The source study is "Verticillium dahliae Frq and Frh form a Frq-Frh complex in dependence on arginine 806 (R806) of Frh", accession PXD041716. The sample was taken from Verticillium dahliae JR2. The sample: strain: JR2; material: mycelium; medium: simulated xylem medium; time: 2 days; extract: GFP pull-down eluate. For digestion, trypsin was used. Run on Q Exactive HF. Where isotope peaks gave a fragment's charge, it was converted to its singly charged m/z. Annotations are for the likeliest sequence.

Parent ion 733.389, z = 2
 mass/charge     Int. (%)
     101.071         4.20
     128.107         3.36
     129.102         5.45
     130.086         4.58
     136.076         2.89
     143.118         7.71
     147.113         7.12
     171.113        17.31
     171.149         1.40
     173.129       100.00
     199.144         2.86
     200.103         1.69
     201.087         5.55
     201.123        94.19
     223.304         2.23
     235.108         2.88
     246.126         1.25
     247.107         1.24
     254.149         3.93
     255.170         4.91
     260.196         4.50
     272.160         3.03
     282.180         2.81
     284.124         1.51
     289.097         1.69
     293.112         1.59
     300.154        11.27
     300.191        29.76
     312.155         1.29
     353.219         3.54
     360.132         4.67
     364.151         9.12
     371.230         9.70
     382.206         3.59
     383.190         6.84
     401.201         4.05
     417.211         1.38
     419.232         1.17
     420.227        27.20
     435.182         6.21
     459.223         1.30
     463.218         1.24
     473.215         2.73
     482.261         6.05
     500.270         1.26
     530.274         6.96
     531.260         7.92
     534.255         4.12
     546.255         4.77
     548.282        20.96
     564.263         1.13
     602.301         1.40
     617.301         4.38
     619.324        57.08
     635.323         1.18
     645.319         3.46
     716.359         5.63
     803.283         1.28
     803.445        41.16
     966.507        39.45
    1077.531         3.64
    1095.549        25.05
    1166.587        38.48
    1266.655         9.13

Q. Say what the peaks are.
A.
147.113,y1 +K
260.196,y2 +L
420.227,y3 +C[Carbamidomethyl]
548.282,y4 +Q
619.324,y5 +A
803.445,y7 +AI
966.507,y8 +Y
1095.549,y9 +E
1166.587,y10 +A
201.123,b2 +TV
300.191,b3 +V
371.230,b4 +A
500.270,b5 +E
129.102,y1-H2O
130.086,y1-NH3
530.274,y4-H2O
531.260,y4-NH3
602.301,y5-NH3
1077.531,y9-H2O
282.180,b3-H2O
353.219,b4-H2O
482.261,b5-H2O
645.319,b6-H2O
716.359,b7-H2O
173.129,a2
143.118,internal VA-CO
171.113,internal VA
171.149,internal VV-CO
199.144,internal VV
200.103,internal AQ
201.087,internal AE
235.108,internal YA
289.097,internal QC[Carbamidomethyl]
293.112,internal EY
300.154,internal VAE
360.132,internal AQC[Carbamidomethyl]
364.151,internal AEY
463.218,internal VAEY
473.215,internal IAQC[Carbamidomethyl]
101.071,Imm-Q
136.076,Imm-Y

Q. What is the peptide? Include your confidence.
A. TVVAEYAIAQC[Carbamidomethyl]LK
Match probability: 0.99

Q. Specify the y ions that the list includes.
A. y1, y2, y3, y4, y5, y7, y8, y9 and y10.

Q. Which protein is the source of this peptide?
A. ATP-dependent RNA helicase DOB1 (BJF96_g3877, A0AA44WN79), residues 198 to 210; it is shared, with other genes numbering 1.

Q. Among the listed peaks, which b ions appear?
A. b2, b3, b4 and b5.